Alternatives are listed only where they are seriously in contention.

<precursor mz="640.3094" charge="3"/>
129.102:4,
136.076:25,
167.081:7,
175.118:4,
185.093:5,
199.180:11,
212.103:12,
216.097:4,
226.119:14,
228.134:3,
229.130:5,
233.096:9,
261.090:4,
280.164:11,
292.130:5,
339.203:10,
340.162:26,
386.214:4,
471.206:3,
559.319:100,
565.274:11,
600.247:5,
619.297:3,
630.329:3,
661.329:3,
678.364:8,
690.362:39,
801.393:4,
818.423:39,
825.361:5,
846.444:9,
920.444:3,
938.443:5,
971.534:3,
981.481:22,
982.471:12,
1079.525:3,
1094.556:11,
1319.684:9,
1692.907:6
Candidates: {"EMPNQPQLYQMPSSIR": "very high"}
Mods: none | Elemental formula: C82H131N23O26S2 | Theoretical neutral mass: 1917.9077 Da | Precursor mass error: -0.7 ppm | Intensity explained: 85% | Backbone bonds with an ion: 8 of 15 | Measured neutral mass: 1917.906 Da | Residues the ladder does not order: E1-M2, P3-Q5, P6-Q7, P12-I15
Labelled peaks:
immonium Y: 136.076
int. PS-H2O: 167.081
y1+: 175.118
int. PS: 185.093
int. PN: 212.103
int. QP: 226.119
a2+: 233.096
b2+: 261.090
y5++: 280.164
int. YQ: 292.130
int. PQL: 339.203
int. PNQ: 340.162
int. MPNQ: 471.206
y5+: 559.319
int. PNQPQ: 565.274
b5+: 600.247
int. PQLYQ: 630.329
int. PNQPQL: 678.364
y6+: 690.362
y7-NH3+: 801.393
y7+: 818.423
b7+: 825.361
b8-H2O+: 920.444
b8+: 938.443
y8+: 981.481
y9+: 1094.556
y11+: 1319.684

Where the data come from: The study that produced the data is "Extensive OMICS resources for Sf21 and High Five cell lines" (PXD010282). Organisms in this study: Spodoptera frugiperda and Trichoplusia ni. Recorded for this sample: strain: High Five; material: cells; extract: tryptic peptides, high pH reversed-phase prefractionated; method: MaxQuant Andromeda peak list, HCD FTMS. Enzyme used for proteolysis: trypsin. Note that fragments of known charge are reported as if singly charged.